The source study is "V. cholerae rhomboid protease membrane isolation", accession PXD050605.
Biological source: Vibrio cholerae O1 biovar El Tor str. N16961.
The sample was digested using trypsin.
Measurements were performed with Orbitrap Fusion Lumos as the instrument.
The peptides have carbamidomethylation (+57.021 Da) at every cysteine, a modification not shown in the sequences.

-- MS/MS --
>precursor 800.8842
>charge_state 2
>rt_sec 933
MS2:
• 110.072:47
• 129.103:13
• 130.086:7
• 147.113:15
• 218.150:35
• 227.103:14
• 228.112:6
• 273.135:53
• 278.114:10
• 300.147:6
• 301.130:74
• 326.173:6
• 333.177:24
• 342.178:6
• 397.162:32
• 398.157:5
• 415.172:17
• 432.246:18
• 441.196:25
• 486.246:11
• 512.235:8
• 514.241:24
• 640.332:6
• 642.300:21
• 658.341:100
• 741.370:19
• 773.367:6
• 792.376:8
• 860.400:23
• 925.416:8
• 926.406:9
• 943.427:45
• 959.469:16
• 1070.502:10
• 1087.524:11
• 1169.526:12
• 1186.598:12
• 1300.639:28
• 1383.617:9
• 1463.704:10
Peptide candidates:
- HYNVQVSDPEVDAK [0.99]
PTMs: none
Calculated mass: 1599.7529 Da
Precursor mass error: +0.6 ppm
Cleavages seen: 12 of 13
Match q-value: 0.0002
Assignments:
147.113,y1
218.150,y2
333.177,y3
432.246,y4
658.341,y6
773.367,y7
860.400,y8
959.469,y9
1087.524,y10
1186.598,y11
1300.639,y12
1463.704,y13
301.130,b2
415.172,b3
514.241,b4
642.300,b5
741.370,b6
943.427,b8
1169.526,b10
1383.617,b12
129.103,y1-H2O
130.086,y1-NH3
640.332,y6-H2O
1070.502,y10-NH3
397.162,b3-H2O
925.416,b8-H2O
926.406,b8-NH3
512.235,b9-NH3^2+
273.135,a2
486.246,a4
792.376,parent-NH3^2+
227.103,int(PE)
278.114,int(YN)
326.173,int(PEV)
342.178,int(NVQ)
441.196,int(DPEV)
110.072,immonium H